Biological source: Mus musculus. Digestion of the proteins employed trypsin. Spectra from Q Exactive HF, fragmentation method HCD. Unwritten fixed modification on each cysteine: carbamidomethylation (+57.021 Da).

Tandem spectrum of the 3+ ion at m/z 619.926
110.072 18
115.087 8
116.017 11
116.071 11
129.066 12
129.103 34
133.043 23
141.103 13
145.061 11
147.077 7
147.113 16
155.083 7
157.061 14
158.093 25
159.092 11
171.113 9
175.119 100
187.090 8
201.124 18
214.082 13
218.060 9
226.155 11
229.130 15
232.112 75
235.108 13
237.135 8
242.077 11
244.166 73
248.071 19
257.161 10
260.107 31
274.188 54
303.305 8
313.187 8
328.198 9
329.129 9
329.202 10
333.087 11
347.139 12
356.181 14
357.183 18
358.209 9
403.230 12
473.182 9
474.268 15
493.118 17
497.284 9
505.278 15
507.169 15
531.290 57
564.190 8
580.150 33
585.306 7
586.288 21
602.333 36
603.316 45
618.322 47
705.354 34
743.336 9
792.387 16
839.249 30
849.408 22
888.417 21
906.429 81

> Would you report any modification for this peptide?
None.

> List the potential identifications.
CVSCGCDLGGSSSGAEVR (99%)

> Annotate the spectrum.
* 129.066 = internal-GA
* 133.043 = a1
* 145.061 = internal-GS
* 158.093 = y1-NH3
* 171.113 = internal-LG
* 175.119 = y1
* 218.060 = internal-CG
* 232.112 = a2
* 248.071 = internal-SC
* 257.161 = y2-NH3
* 260.107 = b2
* 274.188 = y2
* 329.129 = b3-H2O
* 333.087 = internal-GCD
* 347.139 = b3
* 403.230 = y3
* 474.268 = y4
* 493.118 = internal-CGCD
* 507.169 = b4
* 531.290 = y5
* 564.190 = b5
* 618.322 = y6
* 705.354 = y7
* 792.387 = y8
* 839.249 = b7
* 849.408 = y9
* 888.417 = y10-H2O
* 906.429 = y10

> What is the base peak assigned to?
You are looking at y1 at m/z 175.119, which corresponds to the last residue (R), charge 1+.

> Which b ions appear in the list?
b2, b3, b4, b5 and b7.